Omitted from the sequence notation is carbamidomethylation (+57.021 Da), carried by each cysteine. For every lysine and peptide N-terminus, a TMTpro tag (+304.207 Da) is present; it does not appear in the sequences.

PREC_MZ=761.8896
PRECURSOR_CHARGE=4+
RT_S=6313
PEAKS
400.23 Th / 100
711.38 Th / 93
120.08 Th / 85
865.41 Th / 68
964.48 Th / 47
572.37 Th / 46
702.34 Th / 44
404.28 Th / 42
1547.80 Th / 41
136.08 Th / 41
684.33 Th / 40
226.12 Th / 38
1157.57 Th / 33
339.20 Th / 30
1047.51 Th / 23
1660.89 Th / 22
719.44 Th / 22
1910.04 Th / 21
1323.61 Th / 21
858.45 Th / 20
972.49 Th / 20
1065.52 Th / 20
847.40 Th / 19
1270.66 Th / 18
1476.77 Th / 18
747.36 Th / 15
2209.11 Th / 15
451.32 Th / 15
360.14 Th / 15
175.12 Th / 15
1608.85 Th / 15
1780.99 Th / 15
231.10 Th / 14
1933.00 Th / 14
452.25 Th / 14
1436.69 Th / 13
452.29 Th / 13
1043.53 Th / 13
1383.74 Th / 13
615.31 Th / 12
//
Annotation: 175.12 y1, 400.23 y3, 711.38 y6, 858.45 y7, 972.49 y8, 1043.53 y9, 1157.57 y10, 1270.66 y11, 1383.74 y12, 1608.85 y14, 452.25 b1, 615.31 b2, 702.34 b3, 865.41 b4, 964.48 b5, 1065.52 b6, 1323.61 b8, 1436.69 b9, 684.33 b3-H2O, 847.40 b4-H2O, 1047.51 b6-H2O, 226.12 internal PQ, 231.10 internal TE, 339.20 internal LPQ, 360.14 internal TEE, 452.29 internal LPQL, 120.08 imm. F, 136.08 imm. Y
Top hit: M(+15.99)YSYVTEELPQLINANFPVDPQR
How sure: 99%
Not ruled out: none in contention
Mods: oxidation on M1; Molecular formula: C131[13C]7H211N31[15N]2O42S; Precursor error: +0.2 ppm; Explained intensity: 76%; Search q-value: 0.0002; Protein's organism: Rattus norvegicus; Observed mass: 3043.529 Da; Order taken from the database: P10-Q11, P18-D20, P21-Q22

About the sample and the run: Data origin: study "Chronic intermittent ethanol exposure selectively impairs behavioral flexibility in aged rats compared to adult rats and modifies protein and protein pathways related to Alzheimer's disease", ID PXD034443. Sample from Rattus norvegicus. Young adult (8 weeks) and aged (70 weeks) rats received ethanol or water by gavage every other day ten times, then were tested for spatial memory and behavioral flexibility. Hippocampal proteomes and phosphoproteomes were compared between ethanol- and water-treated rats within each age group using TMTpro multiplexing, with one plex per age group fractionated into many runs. Sample conditions: material: hippocampus; time: young adult (8 weeks old at start); tmt mix: ethanol gavage and water gavage rats; fraction: 2. enzyme=trypsin. Instrument of acquisition: Q Exactive HF.